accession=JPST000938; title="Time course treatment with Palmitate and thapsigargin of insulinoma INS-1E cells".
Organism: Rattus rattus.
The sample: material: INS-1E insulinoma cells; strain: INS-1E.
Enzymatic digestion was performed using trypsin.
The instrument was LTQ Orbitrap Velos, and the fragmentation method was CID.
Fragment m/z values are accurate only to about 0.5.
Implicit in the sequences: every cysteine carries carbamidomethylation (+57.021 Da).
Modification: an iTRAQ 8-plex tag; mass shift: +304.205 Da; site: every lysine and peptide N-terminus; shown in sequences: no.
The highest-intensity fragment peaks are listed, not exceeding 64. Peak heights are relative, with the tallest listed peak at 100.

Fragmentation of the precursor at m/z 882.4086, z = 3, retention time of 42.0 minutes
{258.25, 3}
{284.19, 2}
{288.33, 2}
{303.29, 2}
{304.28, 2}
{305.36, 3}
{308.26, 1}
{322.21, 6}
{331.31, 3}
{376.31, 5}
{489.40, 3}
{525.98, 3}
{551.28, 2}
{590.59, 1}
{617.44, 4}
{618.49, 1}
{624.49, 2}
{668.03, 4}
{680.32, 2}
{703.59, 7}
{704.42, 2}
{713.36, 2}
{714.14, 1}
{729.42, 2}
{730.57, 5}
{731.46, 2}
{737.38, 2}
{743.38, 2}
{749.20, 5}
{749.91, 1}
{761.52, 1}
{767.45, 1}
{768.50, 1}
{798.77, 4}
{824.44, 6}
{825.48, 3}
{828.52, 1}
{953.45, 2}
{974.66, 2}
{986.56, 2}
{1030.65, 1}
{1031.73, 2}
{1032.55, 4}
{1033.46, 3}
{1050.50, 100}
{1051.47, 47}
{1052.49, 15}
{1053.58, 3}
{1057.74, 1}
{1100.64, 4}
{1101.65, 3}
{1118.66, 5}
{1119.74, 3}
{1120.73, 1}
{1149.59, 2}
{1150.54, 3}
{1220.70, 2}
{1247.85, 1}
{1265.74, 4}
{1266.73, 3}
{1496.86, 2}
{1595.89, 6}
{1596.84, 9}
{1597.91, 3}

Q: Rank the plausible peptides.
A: ALQLEDGSFCAVPEGSENDM[+15.9949]R (99%)

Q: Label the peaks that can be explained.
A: 304.28 y2-H2O | 322.21 y2 | 376.31 b1 | 489.40 b2 | 525.98 y9(2+) | 551.28 y4 | 617.44 b3 | 618.49 b3 M+1 | 680.32 y5 | 730.57 b4 | 731.46 b4 M+1 | 824.44 y7 | 825.48 y7 M+1 | 953.45 y8 | 1032.55 y9-H2O | 1050.50 y9 | 1051.47 y9 M+1 | 1100.64 b8-H2O | 1118.66 b8 | 1119.74 b8 M+1 | 1149.59 y10 | 1265.74 b9 | 1266.73 b9 M+1 | 1496.86 b11 | 1595.89 b12 | 1596.84 y14-H2O | 1597.91 y14-H2O M+1

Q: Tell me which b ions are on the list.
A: b1, b2, b3, b4, b8, b9, b11 and b12.

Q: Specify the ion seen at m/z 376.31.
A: m/z 376.31, ion b1, the first residue (A), charge 1+.